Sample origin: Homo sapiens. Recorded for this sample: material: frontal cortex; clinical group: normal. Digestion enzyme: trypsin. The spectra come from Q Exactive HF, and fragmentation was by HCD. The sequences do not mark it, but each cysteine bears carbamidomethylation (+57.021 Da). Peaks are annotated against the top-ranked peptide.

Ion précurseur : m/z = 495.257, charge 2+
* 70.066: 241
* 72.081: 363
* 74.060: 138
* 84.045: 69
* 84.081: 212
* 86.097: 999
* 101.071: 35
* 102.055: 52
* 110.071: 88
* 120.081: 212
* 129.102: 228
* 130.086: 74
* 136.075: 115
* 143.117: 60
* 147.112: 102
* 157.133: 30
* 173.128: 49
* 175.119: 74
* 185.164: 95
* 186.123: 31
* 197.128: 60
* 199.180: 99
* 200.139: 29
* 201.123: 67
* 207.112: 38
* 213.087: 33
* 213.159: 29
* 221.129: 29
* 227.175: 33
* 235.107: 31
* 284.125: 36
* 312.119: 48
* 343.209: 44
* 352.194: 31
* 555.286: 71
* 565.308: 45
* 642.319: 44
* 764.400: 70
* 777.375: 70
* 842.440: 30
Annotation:
  70.066 immonium P
  86.097 immonium L/I
  120.081 immonium F
  173.128 internal SL-CO
  175.119 y1
  201.123 internal SL
  207.112 a2
  213.087 internal PD
  235.107 b2
  284.125 internal PDA
  343.209 y3
  555.286 y5
  642.319 y6
  842.440 y8
Interpretation: FSLSPDAPR
Estimated probability: 80%
Neutral mass: 988.499 Da